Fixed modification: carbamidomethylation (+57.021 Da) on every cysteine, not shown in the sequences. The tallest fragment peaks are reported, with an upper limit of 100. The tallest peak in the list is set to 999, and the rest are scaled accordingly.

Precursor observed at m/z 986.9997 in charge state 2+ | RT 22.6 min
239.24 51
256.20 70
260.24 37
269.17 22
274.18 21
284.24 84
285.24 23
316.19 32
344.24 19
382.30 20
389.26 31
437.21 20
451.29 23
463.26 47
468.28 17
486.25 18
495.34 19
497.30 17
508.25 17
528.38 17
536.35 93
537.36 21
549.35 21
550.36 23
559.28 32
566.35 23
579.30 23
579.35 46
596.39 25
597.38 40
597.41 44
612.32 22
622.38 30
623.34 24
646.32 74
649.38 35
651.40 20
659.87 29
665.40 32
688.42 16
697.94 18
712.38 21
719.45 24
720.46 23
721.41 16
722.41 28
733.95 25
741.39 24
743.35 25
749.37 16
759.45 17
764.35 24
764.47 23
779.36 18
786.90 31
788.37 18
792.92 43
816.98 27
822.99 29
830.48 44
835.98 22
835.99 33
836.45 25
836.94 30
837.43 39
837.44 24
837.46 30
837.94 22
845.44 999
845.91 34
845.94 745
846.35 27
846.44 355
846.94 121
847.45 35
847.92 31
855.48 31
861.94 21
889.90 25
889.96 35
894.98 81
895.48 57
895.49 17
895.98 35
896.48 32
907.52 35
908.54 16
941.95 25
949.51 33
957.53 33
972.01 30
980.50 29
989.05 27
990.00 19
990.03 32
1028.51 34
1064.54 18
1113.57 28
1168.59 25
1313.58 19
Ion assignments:
- y2, 260.24
- y3, 389.26
- y4, 536.35
- y5, 665.40
- y6, 764.35
- y9, 1113.57
- y15 2+, 845.44
- y16 2+, 894.98
- b3, 284.24
- b7, 596.39
- b8-H2O, 741.39
- a3, 256.20
- y4 13C, 537.36
Best candidate: LAVPGGTYTSDFVEFEIK
Match confidence: confident
Modifications: none; Molecular formula: C92H137N19O29; Matched intensity: 30%; Bonds covered: 9 of 17; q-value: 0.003; Source protein: Serine/threonine-protein kinase TOR1 (TOR1, P35169); Residues: 188-205

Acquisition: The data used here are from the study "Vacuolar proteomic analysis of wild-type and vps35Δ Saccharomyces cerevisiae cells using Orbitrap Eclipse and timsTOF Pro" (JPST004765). The origin of the sample is Saccharomyces cerevisiae. Sample details: strain: BY4741; material: isolated vacuoles; genotype: vps35 deletion; time: stationary phase. The sample was digested using trypsin. Fragment masses are of low resolution, good to about 0.5 m/z.